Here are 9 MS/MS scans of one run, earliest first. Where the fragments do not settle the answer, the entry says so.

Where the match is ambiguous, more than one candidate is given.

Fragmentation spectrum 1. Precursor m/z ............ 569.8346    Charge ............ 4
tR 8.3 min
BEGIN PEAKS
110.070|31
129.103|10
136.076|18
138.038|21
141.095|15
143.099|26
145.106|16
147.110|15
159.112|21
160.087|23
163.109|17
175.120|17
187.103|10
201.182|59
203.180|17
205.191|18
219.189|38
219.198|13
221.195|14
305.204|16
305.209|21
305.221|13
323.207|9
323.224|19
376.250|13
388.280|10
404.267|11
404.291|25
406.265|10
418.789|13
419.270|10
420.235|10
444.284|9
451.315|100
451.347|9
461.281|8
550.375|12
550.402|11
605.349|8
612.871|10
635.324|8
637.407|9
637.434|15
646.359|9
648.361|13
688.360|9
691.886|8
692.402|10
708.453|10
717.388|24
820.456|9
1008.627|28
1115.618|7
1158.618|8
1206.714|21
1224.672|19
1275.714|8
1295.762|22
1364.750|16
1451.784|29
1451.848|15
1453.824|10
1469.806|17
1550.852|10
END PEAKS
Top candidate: (+304.21)-VK(+304.21)GDESASSVASVK(+304.21)
Certainty: fairly high
Peaks accounted for: 404.267 -> y5^2+; 418.789 -> b2^2+; 451.315 -> y1; 605.349 -> int. K(+304.21)GD; 637.407 -> y3; 691.886 -> b8^2+; 708.453 -> y4; 820.456 -> b11^2+; 1008.627 -> b4; 1206.714 -> b6-H2O; 1295.762 -> b7; 1364.750 -> b8-H2O; 1451.784 -> b9-H2O; 1469.806 -> b9; 1550.852 -> b10-H2O

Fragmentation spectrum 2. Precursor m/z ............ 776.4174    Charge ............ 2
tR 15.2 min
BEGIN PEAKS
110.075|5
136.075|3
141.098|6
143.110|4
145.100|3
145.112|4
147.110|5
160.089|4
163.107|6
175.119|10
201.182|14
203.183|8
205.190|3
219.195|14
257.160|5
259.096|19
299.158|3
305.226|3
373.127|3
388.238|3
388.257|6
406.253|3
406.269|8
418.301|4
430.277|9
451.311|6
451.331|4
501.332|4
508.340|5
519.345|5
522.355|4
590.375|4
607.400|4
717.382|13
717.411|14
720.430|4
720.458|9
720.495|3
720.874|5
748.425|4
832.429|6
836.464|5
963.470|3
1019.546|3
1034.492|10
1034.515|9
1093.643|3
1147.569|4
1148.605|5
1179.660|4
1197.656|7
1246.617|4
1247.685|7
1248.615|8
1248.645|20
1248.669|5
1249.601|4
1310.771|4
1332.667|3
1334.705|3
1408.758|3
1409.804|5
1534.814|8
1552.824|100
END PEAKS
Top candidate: not identified

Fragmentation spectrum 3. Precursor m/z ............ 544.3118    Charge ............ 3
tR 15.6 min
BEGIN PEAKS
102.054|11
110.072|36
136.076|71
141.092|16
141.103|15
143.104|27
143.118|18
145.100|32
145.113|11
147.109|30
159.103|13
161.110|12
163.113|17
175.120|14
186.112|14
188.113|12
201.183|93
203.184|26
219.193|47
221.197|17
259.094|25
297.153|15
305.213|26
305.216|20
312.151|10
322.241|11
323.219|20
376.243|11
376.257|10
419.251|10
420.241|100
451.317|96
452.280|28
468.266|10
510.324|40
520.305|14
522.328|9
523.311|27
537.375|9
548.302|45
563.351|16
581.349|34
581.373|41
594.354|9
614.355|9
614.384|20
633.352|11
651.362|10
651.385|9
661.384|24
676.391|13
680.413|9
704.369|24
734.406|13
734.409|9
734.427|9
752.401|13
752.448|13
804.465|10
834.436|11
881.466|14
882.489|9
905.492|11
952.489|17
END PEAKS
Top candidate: (+304.21)-DQIENLYK(+304.21)
Certainty: low
Peaks accounted for: 136.076 -> imm. Y; 305.213 -> tag ion; 420.241 -> b1; 451.317 -> y1; 520.305 -> a2; 548.302 -> b2; 614.384 -> y2; 661.384 -> b3

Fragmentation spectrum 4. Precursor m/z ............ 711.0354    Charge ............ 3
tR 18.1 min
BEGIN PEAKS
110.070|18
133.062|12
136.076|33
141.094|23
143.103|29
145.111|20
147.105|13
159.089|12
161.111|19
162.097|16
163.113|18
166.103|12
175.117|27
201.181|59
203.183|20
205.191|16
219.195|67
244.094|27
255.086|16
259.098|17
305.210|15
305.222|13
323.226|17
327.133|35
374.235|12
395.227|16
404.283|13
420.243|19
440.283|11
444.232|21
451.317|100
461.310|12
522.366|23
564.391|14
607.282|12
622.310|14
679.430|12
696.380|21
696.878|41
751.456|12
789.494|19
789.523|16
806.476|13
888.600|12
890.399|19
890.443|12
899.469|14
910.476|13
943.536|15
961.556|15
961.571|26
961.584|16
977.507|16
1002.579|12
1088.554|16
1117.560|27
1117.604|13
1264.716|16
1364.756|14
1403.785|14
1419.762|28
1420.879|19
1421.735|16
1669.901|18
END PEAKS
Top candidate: (+304.21)-AVESLLAEC(+57.02)GC(+57.02)DAK(+304.21)
Certainty: low
Peaks accounted for: 451.317 -> y1

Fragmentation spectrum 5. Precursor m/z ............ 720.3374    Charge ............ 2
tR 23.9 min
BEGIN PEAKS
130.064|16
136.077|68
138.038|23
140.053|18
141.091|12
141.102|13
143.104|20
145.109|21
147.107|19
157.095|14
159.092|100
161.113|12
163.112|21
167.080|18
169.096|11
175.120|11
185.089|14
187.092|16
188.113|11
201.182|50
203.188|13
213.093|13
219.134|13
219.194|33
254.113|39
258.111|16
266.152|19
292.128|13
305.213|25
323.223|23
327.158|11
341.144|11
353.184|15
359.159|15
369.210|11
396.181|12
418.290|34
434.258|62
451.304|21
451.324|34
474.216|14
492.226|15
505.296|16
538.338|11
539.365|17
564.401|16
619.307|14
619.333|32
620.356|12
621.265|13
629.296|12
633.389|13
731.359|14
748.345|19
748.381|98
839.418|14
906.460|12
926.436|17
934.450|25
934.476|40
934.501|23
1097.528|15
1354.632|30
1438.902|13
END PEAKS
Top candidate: none found

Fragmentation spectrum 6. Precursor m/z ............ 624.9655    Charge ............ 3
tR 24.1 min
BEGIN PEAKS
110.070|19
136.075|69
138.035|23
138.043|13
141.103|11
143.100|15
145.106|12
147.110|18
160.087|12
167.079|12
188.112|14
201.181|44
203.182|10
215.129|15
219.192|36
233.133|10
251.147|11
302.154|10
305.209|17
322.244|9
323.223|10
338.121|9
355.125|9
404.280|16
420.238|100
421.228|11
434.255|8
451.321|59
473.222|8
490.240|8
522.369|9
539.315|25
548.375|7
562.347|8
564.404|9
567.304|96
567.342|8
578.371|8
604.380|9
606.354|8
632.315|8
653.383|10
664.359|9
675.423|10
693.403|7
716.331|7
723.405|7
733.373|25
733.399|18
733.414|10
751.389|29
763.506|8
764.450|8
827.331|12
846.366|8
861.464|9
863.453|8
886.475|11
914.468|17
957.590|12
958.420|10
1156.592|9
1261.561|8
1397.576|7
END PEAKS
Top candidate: no confident match

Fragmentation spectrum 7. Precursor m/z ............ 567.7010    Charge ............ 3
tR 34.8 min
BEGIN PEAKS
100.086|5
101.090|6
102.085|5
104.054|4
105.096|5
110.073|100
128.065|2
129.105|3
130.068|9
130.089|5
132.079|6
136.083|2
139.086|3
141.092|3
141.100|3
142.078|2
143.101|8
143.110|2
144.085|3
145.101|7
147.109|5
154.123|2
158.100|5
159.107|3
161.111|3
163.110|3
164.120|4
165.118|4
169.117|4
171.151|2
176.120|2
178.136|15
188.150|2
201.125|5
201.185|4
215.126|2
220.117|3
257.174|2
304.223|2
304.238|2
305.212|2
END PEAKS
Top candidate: none found

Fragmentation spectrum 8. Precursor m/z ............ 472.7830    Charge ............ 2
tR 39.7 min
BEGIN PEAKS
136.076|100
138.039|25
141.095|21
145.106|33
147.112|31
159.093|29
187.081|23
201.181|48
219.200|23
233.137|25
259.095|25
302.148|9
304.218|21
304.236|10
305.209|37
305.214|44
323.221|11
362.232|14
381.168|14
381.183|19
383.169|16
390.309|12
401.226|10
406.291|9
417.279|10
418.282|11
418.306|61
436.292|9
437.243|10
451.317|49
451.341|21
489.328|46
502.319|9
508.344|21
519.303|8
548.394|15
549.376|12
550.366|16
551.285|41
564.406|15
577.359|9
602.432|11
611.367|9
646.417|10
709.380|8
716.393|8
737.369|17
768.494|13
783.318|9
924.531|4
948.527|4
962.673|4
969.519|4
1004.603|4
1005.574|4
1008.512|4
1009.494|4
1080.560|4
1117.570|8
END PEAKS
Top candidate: unknown

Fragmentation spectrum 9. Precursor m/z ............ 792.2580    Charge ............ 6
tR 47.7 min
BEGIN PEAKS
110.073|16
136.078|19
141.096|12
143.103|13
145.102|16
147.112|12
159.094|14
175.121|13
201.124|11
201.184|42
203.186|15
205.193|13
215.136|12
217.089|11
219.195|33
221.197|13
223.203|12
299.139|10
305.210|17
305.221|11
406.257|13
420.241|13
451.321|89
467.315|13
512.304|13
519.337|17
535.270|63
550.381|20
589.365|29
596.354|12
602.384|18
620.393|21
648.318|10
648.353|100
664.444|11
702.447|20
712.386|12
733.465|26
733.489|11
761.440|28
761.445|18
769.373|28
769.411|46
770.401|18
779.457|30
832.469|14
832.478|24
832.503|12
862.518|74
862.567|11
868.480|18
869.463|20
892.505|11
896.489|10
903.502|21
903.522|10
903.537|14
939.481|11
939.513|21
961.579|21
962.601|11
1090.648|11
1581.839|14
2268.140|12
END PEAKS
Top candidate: none found

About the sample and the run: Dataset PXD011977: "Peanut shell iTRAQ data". The specimen is from Arachis hypogaea. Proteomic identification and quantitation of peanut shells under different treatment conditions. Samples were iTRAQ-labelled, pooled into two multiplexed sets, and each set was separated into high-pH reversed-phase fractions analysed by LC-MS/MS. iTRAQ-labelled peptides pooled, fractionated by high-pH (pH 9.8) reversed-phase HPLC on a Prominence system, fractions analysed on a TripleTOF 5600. The sample: run type: fraction series; material: shell; extract: high-pH reversed-phase peptide fraction; itraq channels: mixed treatment conditions. The sample was digested using trypsin. Spectrometer: TripleTOF 5600.